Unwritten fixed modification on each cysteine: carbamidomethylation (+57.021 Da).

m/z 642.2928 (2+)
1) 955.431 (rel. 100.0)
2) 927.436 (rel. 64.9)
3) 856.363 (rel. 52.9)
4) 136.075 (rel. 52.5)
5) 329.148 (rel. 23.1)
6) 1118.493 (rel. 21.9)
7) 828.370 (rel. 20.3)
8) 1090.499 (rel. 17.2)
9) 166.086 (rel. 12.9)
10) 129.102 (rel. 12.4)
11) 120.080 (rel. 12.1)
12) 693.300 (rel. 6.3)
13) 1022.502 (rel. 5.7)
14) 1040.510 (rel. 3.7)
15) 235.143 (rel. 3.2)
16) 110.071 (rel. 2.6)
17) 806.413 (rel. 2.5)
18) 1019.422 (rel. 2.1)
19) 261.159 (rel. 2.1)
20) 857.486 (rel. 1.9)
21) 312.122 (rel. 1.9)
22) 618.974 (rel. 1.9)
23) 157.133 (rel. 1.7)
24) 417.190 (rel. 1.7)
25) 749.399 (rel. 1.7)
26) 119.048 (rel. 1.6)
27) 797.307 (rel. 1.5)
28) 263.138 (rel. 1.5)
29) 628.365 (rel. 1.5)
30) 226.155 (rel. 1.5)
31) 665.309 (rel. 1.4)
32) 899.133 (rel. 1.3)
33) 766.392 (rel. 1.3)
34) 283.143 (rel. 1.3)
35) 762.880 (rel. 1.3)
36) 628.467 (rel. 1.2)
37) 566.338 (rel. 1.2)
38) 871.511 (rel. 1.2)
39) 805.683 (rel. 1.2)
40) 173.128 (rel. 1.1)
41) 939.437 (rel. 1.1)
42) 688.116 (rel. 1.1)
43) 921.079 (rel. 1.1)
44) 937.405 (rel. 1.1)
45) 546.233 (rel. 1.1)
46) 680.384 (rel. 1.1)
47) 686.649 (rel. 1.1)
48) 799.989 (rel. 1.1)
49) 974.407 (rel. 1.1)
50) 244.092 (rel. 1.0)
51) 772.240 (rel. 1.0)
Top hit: MEREFYVYF
Certainty: 99%
Monoisotopic mass: 1282.5692 Da | Error: +1.4 ppm | Share of listed intensity explained: 85% | Backbone bonds with an ion: 6 of 8 | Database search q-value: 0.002 | Source protein: HAUS augmin-like complex subunit 3 (HAUS3, Q68CZ6) | Position in protein: 568-576 | Order taken from the database: M1-R3
Marked peaks:
mz,ion
166.086,y1 +F
329.148,y2 +Y
417.190,b3 +MER
546.233,b4 +E
693.300,b5 +F
856.363,b6 +Y
955.431,b7 +V
1118.493,b8 +Y
665.309,a5
828.370,a6
927.436,a7
1090.499,a8
235.143,int YV-CO
263.138,int YV
120.080,imm F
136.075,imm Y

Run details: Sample details: organism: Homo sapiens infected with Mycobacterium bovis BCG; strain: THP-1; material: macrophage-like cells (PMA-differentiated); treatment: infection with BCG-GFP; extract: HLA class I-bound peptides (W6/32 immunoprecipitation); fraction: pooled even HPLC fractions. The experiment did not involve protease digestion of the sample. The spectra were recorded on Orbitrap Fusion Lumos.